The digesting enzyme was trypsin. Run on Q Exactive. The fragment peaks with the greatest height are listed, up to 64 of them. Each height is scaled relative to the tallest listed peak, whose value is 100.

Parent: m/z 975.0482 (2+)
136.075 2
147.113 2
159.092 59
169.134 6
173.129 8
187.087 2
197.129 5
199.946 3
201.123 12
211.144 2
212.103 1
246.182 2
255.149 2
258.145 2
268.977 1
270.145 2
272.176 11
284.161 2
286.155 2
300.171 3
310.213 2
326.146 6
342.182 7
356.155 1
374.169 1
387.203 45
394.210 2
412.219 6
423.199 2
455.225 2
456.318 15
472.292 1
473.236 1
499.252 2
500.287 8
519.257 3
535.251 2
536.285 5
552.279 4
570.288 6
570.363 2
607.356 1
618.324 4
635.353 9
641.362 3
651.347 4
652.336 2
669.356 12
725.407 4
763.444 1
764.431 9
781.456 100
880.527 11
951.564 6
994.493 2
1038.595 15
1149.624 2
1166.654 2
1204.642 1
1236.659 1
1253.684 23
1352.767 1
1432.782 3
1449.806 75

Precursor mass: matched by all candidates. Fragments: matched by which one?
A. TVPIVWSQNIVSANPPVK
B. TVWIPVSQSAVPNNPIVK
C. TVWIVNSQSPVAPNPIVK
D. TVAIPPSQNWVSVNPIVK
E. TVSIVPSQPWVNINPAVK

Choice B, TVWIPVSQSAVPNNPIVK.

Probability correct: 0.99
Marked peaks: 147.113 y1 | 159.092 W immonium | 169.134 int PV-CO | 173.129 a2 | 197.129 int PV | 201.123 b2 | 211.144 int IP | 212.103 int PN | 246.182 y2 | 258.145 int SAV | 272.176 int WI-CO | 284.161 int PVS | 286.155 int VW | 300.171 int WI | 310.213 int IPV | 326.146 int PNN | 374.169 int SQSA | 387.203 b3 | 412.219 int PVSQ | 423.199 int PNNP | 456.318 y4 | 472.292 a4 | 499.252 int PVSQS | 500.287 b4 | 536.285 int PNNPI | 570.288 int PVSQSA | 570.363 y5 | 635.353 int PNNPIV | 725.407 y14^2 | 764.431 y7-NH3 | 781.456 y7 | 880.527 y8 | 951.564 y9 | 1038.595 y10 | 1149.624 y11-NH3 | 1166.654 y11 | 1236.659 y12-NH3 | 1253.684 y12 | 1432.782 y14-NH3 | 1449.806 y14